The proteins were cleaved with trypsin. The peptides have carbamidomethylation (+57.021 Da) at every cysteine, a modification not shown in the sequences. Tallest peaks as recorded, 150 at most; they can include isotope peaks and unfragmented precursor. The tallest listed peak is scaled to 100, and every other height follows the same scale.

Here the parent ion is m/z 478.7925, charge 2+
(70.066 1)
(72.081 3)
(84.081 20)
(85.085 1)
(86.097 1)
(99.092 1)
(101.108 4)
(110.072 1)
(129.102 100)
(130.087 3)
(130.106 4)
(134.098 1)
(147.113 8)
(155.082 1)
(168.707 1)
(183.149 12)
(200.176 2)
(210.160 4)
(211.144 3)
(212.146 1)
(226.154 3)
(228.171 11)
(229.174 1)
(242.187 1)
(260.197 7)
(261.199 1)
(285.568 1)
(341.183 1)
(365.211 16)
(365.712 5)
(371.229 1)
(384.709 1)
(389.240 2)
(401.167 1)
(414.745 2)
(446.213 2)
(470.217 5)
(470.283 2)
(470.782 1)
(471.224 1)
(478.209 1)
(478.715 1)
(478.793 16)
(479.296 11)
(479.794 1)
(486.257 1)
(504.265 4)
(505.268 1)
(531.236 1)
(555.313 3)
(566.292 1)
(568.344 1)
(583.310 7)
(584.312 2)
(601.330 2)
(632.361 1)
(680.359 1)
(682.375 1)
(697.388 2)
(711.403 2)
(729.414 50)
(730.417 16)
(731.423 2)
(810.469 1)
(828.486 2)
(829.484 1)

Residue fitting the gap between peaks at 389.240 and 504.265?
The two peaks differ by 115.025; this matches aspartate (D), residue mass 115.027.

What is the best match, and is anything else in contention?
KVPKDEIK
Certainty: 0.99

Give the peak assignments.
129.102 → y(1)-H2O
729.414 → y(6)
84.081 → immonium K-NH3
478.793 → parent++
365.211 → y(6)++
730.417 → y(6) iso1
228.171 → b(2)
479.296 → parent++ iso1
147.113 → y(1)
583.310 → internal-PKDEI
260.197 → y(2)
365.712 → y(6)++ iso1
210.160 → b(2)-H2O
130.106 → y(1)-H2O iso1
101.108 → a(1)
504.265 → y(4)
130.087 → y(1)-NH3
72.081 → immonium V
226.154 → internal-PK
211.144 → b(2)-NH3
711.403 → y(6)-H2O
828.486 → y(7)
470.283 → parent-NH3++
584.312 → internal-PKDEI iso1
200.176 → a(2)
389.240 → y(3)
414.745 → y(7)++
697.388 → b(6)
731.423 → y(6) iso2
829.484 → y(7) iso1
86.097 → immonium L/I
70.066 → immonium P
341.183 → internal-PKD
470.782 → parent-NH3++ iso1
371.229 → y(3)-H2O
810.469 → b(7)
632.361 → y(5)
479.794 → parent++ iso2
261.199 → y(2) iso1
229.174 → b(2) iso1
242.187 → y(2)-H2O
85.085 → immonium K-NH3 iso1
568.344 → b(5)
486.257 → y(4)-H2O
680.359 → b(6)-NH3
505.268 → y(4) iso1
212.146 → b(2)-NH3 iso1

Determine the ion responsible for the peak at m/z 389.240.
The ion y(3) gives the peak at m/z 389.240; it corresponds to the last 3 residues (EIK), charge 1+.

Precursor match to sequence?
The m/z should be 478.7924 in theory, so the error is +0.2 ppm.

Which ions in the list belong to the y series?
y1, y2, y3, y4, y5, y6 and y7.

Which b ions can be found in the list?
b2, b5, b6 and b7.